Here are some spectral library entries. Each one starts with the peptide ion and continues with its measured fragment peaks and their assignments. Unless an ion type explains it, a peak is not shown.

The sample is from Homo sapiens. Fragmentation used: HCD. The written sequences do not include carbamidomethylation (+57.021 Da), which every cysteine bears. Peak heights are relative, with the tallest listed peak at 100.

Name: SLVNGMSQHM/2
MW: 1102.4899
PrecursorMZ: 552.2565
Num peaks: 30
101.072 1 immonium Q
104.054 2 immonium M
110.072 12 immonium H
172.073 2 internal NG
173.130 100 a2
186.125 1 internal VN-CO
201.125 62 b2
214.120 5 internal VN
269.108 2 y2-H2O
271.142 3 internal VNG
287.119 27 y2
300.194 5 b3
303.114 1 internal NGM
335.148 2 internal SQH-H2O
353.159 1 internal SQH
397.167 1 y3-H2O
398.150 3 y3-NH3
415.180 3 y3
484.197 1 y4-H2O
485.189 1 y4-NH3
502.211 14 y4
633.251 5 y5
672.258 1 y6-H2O
690.273 20 y6
786.301 3 y7-H2O
787.291 11 y7-NH3
804.317 38 y7
885.375 3 y8-H2O
886.359 7 y8-NH3
903.387 18 y8
Confidence in the match: 0.99